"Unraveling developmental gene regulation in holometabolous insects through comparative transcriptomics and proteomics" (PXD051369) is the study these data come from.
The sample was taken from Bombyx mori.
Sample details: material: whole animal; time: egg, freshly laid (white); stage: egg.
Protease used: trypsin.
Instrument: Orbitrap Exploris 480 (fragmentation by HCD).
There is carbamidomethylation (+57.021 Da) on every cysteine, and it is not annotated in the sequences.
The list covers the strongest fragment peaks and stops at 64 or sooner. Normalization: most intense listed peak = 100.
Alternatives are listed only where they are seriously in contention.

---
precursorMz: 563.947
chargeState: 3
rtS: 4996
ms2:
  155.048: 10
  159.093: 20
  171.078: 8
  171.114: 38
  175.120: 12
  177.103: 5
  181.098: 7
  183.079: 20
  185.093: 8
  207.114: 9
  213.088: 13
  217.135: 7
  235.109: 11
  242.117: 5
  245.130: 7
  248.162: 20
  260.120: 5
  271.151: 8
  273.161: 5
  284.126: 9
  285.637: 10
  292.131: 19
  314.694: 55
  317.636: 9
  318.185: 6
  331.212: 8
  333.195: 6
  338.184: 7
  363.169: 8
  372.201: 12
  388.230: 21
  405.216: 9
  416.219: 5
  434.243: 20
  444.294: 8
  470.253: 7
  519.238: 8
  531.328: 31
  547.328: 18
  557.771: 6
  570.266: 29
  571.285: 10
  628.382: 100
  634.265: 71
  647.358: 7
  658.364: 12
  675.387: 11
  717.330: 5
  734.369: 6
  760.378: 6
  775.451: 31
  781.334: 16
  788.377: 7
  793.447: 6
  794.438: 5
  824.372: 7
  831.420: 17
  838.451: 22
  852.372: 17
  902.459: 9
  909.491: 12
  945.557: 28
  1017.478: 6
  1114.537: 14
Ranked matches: {"RNTM[Oxidation]DFAYQLWTK": "probable"}
Calculated monoisotopic mass: 1688.7981 Da; Intensity explained: 36%; Cleavages seen: 10 of 12; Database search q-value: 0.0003; Measured neutral mass: 1688.819 Da; Order not fixed by the main ion series: R1-N2, T12-K13
Ion assignments: 159.093 imm W, 248.162 y_2, 260.120 b_4(2+), 271.151 b_2, 317.636 b_5(2+), 363.169 int AYQ, 372.201 b_3, 405.216 int YQL, 434.243 y_3, 519.238 b_4, 547.328 y_4, 570.266 b_5-CH4SO, 634.265 b_5, 658.364 y_5-NH3, 675.387 y_5, 781.334 b_6, 788.377 b_7-CH4SO, 824.372 a_7, 838.451 y_6, 852.372 b_7, 909.491 y_7